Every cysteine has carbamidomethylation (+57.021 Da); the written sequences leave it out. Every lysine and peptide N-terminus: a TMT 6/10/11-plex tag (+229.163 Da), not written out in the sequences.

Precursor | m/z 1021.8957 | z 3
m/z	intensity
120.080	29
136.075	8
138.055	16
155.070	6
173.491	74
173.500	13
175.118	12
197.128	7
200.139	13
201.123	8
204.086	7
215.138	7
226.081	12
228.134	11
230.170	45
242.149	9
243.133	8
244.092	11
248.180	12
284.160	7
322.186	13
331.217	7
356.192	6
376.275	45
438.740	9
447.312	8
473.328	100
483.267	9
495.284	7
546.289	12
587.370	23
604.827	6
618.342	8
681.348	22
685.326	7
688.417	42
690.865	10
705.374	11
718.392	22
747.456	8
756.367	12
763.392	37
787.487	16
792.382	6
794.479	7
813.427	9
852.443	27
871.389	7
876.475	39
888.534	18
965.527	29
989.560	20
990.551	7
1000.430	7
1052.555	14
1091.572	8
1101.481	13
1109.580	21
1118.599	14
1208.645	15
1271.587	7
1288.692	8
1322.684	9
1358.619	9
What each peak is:
376.275 → y1
473.328 → y2
587.370 → y3
688.417 → y4
787.487 → y5
888.534 → y6
1288.692 → y10
331.217 → b1
618.342 → b3
705.374 → b4
852.443 → b5
965.527 → b6
1052.555 → b7
1109.580 → b8
1208.645 → b9
1322.684 → b10
1091.572 → b8-H2O
197.128 → internal LT-H2O
200.139 → internal NI-CO
201.123 → internal LS
215.138 → internal LT
228.134 → internal NI
242.149 → internal IQ
356.192 → internal NIQ
120.080 → immonium F
230.170 → intact tag
Call: TWTSFLSGVNIQIVGDDLTVTNPK, 0.99
Mods: only the fixed ones | Molecular formula: C133[13C]8H225N31[15N]2O42 | Theoretical neutral mass: 3062.6694 Da | Share of listed intensity explained: 51% | Bonds covered: 16 of 23 | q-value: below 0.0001 | Precursor neutral mass: 3062.665 Da | Order not fixed by the main ion series: W2-T3, I11-V14, G15-L18
Likely interfering peptide: ANFSNILENEFTVSGLTEDAAYEFR (3+, m/z 1022.83): y1 175.118, y2 322.186, y5 685.326, y6 756.367, b5 763.392, y7 871.389, b6 876.475, b7 989.560, y8 1000.430, y9 1101.481, b8 1118.599, y11 1271.587, y12 1358.619

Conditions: Organism of origin: Sus scrofa domesticus. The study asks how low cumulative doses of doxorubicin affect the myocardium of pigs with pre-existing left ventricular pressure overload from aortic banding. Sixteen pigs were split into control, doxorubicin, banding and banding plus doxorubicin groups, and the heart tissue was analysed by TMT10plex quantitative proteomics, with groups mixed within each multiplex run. Recorded for this sample: strain: Large White; material: myocardial tissue. Peptides were produced with trypsin as the protease. Fragment spectra were generated by HCD and measured on Orbitrap Fusion.